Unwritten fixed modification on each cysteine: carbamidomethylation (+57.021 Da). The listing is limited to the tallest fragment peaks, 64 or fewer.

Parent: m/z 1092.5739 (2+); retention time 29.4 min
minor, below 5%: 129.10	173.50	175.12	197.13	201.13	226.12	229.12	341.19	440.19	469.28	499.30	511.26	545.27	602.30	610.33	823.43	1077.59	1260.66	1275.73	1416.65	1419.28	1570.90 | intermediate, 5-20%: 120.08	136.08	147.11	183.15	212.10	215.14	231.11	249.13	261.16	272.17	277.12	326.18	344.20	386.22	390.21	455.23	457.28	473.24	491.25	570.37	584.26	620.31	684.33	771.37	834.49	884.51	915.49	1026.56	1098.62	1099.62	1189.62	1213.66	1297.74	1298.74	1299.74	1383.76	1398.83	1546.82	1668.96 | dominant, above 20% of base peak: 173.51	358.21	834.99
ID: EFLTFYGLNESDVVLVPNK, almost certain
Elemental formula: C102H154N22O31; Mass error: +8.3 ppm; Source protein: Sulfite reductase [NADPH] flavoprotein component (MET10, P39692); Protein positions: 703-721; Taxon: Saccharomyces cerevisiae; Observed mass: 2183.133 Da
Peak identities: 120.08 imm(F) | 129.10 y1-H2O | 136.08 imm(Y) | 147.11 y1 | 197.13 internal-VP | 212.10 internal-PN | 215.14 internal-LT | 249.13 a2 | 261.16 y2 | 277.12 b2 | 341.19 y3-NH3 | 358.21 y3 | 390.21 b3 | 457.28 y4 | 473.24 b4-H2O | 491.25 b4 | 570.37 y5 | 620.31 b5-H2O | 1099.62 y10 | 1213.66 y11 | 1383.76 y13 | 1416.65 b12 | 1546.82 y14

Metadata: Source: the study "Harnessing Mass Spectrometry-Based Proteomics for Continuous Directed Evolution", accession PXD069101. Organism of origin: Saccharomyces cerevisiae. Sample conditions: method: nano C18 LC, Orbitrap Fusion DDA, label-free. Digestion enzyme: trypsin. Precursor fragmentation: HCD.